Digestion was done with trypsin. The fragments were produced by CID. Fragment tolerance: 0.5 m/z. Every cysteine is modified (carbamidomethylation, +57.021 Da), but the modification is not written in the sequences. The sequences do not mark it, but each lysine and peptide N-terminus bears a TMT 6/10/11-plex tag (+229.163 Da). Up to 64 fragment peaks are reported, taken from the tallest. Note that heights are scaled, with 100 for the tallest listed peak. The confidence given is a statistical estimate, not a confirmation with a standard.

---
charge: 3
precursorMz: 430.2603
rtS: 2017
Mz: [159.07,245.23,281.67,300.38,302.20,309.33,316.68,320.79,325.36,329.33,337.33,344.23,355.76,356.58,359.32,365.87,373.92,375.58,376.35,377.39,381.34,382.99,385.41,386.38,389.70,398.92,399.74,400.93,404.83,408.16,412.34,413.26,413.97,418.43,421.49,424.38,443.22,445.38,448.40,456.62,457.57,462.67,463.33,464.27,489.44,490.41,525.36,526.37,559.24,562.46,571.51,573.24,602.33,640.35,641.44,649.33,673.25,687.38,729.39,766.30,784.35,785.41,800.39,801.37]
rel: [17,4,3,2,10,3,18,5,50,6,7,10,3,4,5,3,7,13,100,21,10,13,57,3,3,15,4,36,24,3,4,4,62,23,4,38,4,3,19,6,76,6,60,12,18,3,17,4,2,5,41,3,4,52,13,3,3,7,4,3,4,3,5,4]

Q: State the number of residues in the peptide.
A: 7 amino acid residues.

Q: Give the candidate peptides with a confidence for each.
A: VPVDWSK
Est. probability: 0.95

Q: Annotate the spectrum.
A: 159.07 is imm(W); 325.36 is y3++; 329.33 is b1; 376.35 is y1; 377.39 is y1 iso1; 382.99 is y4++; 404.83 is b5-H2O++; 413.97 is b5++; 424.38 is parent-H2O+++; 448.40 is b6-H2O++; 457.57 is b6++; 463.33 is y2; 464.27 is y2 iso1; 525.36 is b3; 526.37 is b3 iso1; 640.35 is b4; 641.44 is b4 iso1; 649.33 is y3

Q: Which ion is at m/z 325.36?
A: m/z 325.36 = y3++; the last 3 residues (WSK), charge 2+.

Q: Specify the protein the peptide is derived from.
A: Plastin-3 (PLS3, P13797), residues 438 to 444.

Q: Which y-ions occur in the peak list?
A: y1, y2, y3 and y4.